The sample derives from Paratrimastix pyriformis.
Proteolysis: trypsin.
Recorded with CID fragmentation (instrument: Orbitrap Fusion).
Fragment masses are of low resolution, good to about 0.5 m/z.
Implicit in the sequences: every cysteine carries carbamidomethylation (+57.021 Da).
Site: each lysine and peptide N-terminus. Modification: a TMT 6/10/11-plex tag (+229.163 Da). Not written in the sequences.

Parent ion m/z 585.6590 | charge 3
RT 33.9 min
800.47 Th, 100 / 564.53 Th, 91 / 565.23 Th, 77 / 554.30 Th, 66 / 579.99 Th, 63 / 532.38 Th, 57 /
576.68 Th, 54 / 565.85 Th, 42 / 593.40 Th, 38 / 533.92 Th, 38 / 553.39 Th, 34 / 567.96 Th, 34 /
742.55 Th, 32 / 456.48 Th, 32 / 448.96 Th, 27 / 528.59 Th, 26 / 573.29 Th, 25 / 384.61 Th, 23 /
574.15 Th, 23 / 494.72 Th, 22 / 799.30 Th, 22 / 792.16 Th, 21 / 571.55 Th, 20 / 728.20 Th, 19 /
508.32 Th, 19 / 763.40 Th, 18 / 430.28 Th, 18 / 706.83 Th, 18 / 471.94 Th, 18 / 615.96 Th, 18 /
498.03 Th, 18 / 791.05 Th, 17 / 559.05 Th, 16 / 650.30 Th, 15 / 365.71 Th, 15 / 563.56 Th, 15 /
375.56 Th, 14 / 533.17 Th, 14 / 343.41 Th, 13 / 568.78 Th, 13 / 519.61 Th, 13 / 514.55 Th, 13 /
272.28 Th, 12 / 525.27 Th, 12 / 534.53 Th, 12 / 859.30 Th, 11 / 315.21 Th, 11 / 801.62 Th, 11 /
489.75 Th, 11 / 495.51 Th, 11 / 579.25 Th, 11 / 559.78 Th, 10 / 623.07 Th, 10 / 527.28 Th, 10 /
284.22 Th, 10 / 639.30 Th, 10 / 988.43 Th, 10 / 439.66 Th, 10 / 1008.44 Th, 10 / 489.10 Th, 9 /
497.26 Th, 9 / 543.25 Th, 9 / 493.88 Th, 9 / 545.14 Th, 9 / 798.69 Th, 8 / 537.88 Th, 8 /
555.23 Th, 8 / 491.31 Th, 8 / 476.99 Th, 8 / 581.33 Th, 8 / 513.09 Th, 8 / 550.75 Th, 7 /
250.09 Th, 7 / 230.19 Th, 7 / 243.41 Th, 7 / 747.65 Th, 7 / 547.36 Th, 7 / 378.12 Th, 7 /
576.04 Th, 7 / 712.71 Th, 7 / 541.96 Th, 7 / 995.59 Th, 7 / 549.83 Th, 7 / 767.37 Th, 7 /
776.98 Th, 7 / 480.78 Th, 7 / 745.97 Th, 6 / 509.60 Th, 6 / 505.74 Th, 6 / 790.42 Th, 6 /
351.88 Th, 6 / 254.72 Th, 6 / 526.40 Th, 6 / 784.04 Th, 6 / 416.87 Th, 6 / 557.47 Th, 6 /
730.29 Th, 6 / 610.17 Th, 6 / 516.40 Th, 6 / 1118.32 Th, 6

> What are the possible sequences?
LLHHEEQNPRPR
Est. probability: 99%

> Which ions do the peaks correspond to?
565.23 = a3 | 579.99 = parent-H2O³⁺ | 593.40 = b3 | 742.55 = b10²⁺ | 456.48 = b2 | 448.96 = y7²⁺ | 384.61 = y6²⁺ | 494.72 = b6²⁺ | 508.32 = y4-NH3 | 430.28 = b5²⁺ | 706.83 = y11²⁺ | 615.96 = b8²⁺ | 791.05 = b11²⁺ | 559.05 = b7²⁺ | 650.30 = y10²⁺ | 365.71 = b4²⁺ | 343.41 = b1 | 272.28 = y2 | 525.27 = y4 | 315.21 = a1 | 639.30 = y5 | 988.43 = b6 | 767.37 = y6 | 730.29 = b4

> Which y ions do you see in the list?
y2, y4, y5, y6, y7, y10 and y11.